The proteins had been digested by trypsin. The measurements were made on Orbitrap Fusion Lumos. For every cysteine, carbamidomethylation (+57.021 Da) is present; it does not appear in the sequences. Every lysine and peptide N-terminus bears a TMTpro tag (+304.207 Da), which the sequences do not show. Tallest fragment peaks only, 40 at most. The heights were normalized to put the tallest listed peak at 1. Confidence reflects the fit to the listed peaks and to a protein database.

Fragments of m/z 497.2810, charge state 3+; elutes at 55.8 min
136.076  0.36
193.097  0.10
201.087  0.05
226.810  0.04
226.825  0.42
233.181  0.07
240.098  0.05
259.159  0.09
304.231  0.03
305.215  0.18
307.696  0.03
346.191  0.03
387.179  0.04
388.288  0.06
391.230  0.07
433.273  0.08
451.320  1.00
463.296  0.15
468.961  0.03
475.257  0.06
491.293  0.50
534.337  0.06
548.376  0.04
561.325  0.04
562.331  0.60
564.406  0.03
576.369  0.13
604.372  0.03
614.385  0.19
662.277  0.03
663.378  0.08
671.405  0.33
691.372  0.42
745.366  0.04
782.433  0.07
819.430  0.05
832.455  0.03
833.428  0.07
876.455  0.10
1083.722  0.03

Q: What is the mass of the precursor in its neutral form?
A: 1488.821 Da. Working: subtract the proton mass 1.00728 from the m/z, then multiply by 3.

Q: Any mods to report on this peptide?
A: No, none.

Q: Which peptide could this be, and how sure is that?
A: WAEQGYK - 99%

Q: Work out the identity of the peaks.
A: 451.320 y1; 614.385 y2; 307.696 y2++; 671.405 y3; 491.293 b1; 562.331 b2; 691.372 b3; 819.430 b4; 876.455 b5; 782.433 y4-NH3; 463.296 a1; 534.337 a2; 663.378 a3; 201.087 internal AE; 136.076 Y immonium; 305.215 intact tag

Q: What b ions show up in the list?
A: b1, b2, b3, b4 and b5.